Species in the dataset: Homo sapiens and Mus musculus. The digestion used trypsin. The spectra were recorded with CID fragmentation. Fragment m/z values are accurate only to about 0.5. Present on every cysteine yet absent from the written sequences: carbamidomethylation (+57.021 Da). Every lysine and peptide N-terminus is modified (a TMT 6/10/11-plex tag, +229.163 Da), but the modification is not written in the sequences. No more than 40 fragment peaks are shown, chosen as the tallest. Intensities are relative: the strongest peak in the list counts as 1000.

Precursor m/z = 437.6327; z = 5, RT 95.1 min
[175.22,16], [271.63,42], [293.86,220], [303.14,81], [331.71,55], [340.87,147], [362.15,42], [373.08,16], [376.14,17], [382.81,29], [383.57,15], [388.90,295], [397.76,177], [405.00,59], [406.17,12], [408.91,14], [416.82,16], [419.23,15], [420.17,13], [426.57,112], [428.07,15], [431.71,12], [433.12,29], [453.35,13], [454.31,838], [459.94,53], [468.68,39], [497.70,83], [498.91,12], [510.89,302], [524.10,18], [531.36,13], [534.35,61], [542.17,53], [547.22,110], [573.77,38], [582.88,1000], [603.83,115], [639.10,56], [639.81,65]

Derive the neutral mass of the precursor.
2183.127 Da, obtained as 5 × (m/z − 1.00728).

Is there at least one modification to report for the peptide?
Nope.

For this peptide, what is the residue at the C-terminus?
R = arginine.

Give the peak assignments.
y7^2+ (468.68); y8^2+ +M (534.35); y9^2+ +P (582.88); y10^3+ +L (426.57); b3^2+ +REA (293.86); b4^2+ +H (362.15); b5^2+ +A (397.76); b6^2+ +I (454.31); b7^2+ +L (510.89); y9-H2O^2+ (573.77); y9^3+ or b5-H2O^2+ (388.90)

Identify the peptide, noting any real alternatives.
1. REAHAILPMQFHSFDR	very strong

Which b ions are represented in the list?
b3, b4, b5, b6 and b7.

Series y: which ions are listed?
y7, y8, y9 and y10.

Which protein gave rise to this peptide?
Neurobeachin (Nbea, Q9EPN1, Mus musculus), residues 1764 to 1779.